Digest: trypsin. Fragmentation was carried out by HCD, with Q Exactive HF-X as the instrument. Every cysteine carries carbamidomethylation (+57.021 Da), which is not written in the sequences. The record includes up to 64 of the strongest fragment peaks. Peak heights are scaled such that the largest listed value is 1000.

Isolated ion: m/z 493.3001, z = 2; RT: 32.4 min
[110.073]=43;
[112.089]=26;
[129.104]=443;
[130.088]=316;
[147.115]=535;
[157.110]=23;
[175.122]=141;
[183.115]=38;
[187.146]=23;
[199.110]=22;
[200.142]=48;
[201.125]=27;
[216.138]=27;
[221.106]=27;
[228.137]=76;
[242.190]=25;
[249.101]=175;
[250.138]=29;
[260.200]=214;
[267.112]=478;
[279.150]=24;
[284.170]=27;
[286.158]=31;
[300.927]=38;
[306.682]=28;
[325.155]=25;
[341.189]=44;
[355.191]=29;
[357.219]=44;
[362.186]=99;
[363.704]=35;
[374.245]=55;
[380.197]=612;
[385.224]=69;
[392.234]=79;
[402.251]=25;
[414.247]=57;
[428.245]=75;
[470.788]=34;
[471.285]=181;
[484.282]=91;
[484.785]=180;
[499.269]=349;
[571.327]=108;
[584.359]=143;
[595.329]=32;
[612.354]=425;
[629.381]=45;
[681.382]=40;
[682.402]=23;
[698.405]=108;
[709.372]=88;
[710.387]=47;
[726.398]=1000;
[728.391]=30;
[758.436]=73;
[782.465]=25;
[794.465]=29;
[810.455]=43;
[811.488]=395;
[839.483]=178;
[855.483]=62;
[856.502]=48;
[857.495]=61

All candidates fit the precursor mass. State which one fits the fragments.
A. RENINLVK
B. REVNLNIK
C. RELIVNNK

Answer: B (REVNLNIK).

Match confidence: 0.99
Assigned peaks: Imm-R-NH3 112.089, y1-H2O 129.104, y1-NH3 130.088, y1 147.115, internal NL-CO 200.142, internal NL 228.137, y2-H2O 242.190, b4++ 250.138, y2 260.200, b2 286.158, b5++ 306.682, b6-NH3++ 355.191, y3-NH3 357.219, b6++ 363.704, y3 374.245, b3 385.224, precursor-NH3++ 484.785, b4 499.269, a5 584.359, b5-NH3 595.329, b5 612.354, a6 698.405, b6-NH3 709.372, b6 726.398, a7 811.488, b7 839.483